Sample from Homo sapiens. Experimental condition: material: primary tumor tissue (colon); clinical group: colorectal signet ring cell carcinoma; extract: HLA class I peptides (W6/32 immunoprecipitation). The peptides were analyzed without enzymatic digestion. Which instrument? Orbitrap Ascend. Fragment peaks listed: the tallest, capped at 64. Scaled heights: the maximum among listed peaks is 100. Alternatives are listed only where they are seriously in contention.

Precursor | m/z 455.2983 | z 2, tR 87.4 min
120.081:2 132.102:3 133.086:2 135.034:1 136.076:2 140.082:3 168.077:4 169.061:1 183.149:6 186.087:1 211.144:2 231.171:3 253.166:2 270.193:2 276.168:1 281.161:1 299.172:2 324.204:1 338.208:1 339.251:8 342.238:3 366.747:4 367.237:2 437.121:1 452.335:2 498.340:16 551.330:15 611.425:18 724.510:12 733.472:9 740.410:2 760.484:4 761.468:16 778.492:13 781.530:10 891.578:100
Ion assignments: 611.425 y5, 761.468 b7-NH3, 498.340 y4, 551.330 b5-NH3, 778.492 b7, 724.510 y6, 781.530 y7, 183.149 int(PI-CO), 760.484 b7-H2O, 168.077 b2-H2O, 342.238 y3, 132.102 y1, 299.172 b3, 211.144 int(PI), 270.193 int(LR), 281.161 b3-H2O, 169.061 b2-NH3, 324.204 b6-H2O 2+, 276.168 b5-NH3 2+, 186.087 b2
Best candidate: QGLLRPIL
Estimated confidence: 99%
Modified residues: none
Molecular formula: C42H76N12O10
Precursor mass error: +1.4 ppm
Cleavages seen: 6 of 7
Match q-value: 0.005
Species: Homo sapiens
Observed mass: 908.582 Da